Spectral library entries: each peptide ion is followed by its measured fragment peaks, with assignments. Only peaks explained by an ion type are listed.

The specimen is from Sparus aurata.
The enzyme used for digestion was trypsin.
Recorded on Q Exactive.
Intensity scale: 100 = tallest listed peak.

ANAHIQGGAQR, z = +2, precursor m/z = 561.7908
84.045 7 immonium Q-NH3
86.097 8 immonium L/I
110.072 80 immonium H
158.092 7 a2
169.061 5 b2-NH3
175.120 29 y1
181.109 9 int. AH-CO
186.088 30 b2
209.104 17 int. AH
223.156 18 int. HI-CO
251.151 12 int. HI
303.178 7 y2
322.188 8 int. AHI
366.188 25 a4
394.184 46 b4
431.237 11 y4
433.734 50 y8(2+)
469.254 15 y9(2+)
479.273 15 a5
488.259 40 y5
507.269 24 b5
526.272 6 y10(2+)
599.291 15 y6-NH3
616.318 100 y6
635.323 6 b6
729.402 76 y7
866.459 11 y8
Certainty: 99%

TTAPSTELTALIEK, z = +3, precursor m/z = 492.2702
102.055 95 immonium E
129.102 86 y1-H2O
130.086 77 y1-NH3
145.097 22 int. TA-CO
147.112 75 y1
173.091 37 int. TA
175.107 43 a2
185.091 84 b2-H2O
203.102 31 b2
215.138 21 int. LT
256.128 43 b3-H2O
258.144 45 y2-H2O
276.154 52 y2
286.175 44 int. LTA
389.237 47 y3
399.258 21 int. LTAL
415.180 30 int. PSTE
502.321 43 y4
573.359 60 y5
674.405 100 y6
787.489 33 y7
Certainty: 99%

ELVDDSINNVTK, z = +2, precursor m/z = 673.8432
102.055 17 a1
129.102 35 y1-H2O
130.086 16 y1-NH3
147.112 31 y1
215.138 100 a2
225.122 16 b2-H2O
243.133 55 b2
248.159 16 y2
575.313 18 y5
775.427 18 y7
890.454 18 y8
1005.480 44 y9
1104.548 18 y10
Certainty: 99%

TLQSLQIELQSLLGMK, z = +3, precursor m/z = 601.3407
129.101 15 y1-H2O
130.085 14 y1-NH3
147.112 27 y1
173.127 15 int. SL-CO
187.143 100 a2
197.127 17 b2-H2O
198.086 15 int. QS-H2O
201.122 12 int. SL
215.137 45 b2
216.096 16 int. QS
225.122 12 int. IE-H2O
242.148 34 int. LQ
243.132 21 int. IE
278.151 12 y2
311.169 21 int. LQS-H2O
329.179 32 int. LQS
335.172 56 y3
343.195 17 b3
412.216 19 b4-H2O
430.226 17 b4
442.262 9 int. LQSL
448.255 44 y4
457.236 11 int. QSLQ
525.299 27 b5-H2O
543.309 21 b5
561.339 21 y5
648.370 82 y6
653.356 16 b6-H2O
671.367 26 b6
758.417 12 y7-H2O
759.401 33 y7-NH3
776.427 60 y7
784.450 13 b7
889.510 62 y8
1000.541 11 y9-H2O
1018.552 35 y9
1131.636 15 y10
Certainty: 99%